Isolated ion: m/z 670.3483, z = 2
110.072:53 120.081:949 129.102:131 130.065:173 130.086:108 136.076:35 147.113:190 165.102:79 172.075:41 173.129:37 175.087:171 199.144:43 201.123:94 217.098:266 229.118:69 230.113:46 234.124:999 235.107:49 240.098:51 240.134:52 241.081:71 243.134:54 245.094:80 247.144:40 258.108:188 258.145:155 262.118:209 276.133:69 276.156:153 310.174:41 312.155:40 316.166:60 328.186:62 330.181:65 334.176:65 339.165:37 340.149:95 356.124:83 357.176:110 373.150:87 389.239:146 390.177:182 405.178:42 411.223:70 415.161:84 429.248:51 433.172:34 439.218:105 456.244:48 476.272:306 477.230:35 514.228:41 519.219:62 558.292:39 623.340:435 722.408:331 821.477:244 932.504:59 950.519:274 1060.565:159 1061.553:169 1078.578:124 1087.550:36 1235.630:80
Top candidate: NFQEVVFSLEK
Probability correct: 99%
Next best: n/a
Formula: C62H94N14O19 | Share of listed intensity explained: 82% | Bonds covered: 9 of 10 | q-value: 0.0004 | Neutral mass: 1338.682 Da
Peaks accounted for:
234.124: a2+
120.081: immonium F
623.340: y5+
722.408: y6+
476.272: y4+
950.519: y8+
217.098: int(FS-H2O)
821.477: y7+
262.118: b2+
147.113: y1+
258.108: int(QE)
390.177: b3+
1061.553: y9-NH3+
1060.565: y9-H2O+
258.145: y2-H2O+
276.156: y2+
389.239: y3+
129.102: y1-H2O+
1078.578: y9+
357.176: int(QEV)
130.086: y1-NH3+
201.123: int(SL)
373.150: b3-NH3+
245.094: b2-NH3+
229.118: int(EV)
276.133: int(FQ)
334.176: int(VFS)
328.186: int(EVV)
519.219: b4+
316.166: int(VFS-H2O)
932.504: y8-H2O+
243.134: int(LE)
240.098: int(QE-H2O)
235.107: int(FS)
456.244: int(QEVV)
230.113: int(QE-CO)
199.144: int(VV)
405.178: int(FQE)
310.174: int(EVV-H2O)
247.144: int(VF)
173.129: int(SL-CO)
339.165: int(QEV-H2O)

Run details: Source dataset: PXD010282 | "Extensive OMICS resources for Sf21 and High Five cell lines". The study covers Spodoptera frugiperda and Trichoplusia ni. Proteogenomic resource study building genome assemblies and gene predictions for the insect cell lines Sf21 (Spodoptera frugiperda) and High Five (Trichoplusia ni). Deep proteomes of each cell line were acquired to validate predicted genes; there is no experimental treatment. Enzymatic digestion was performed using trypsin. Note that fragments of known charge are reported as if singly charged.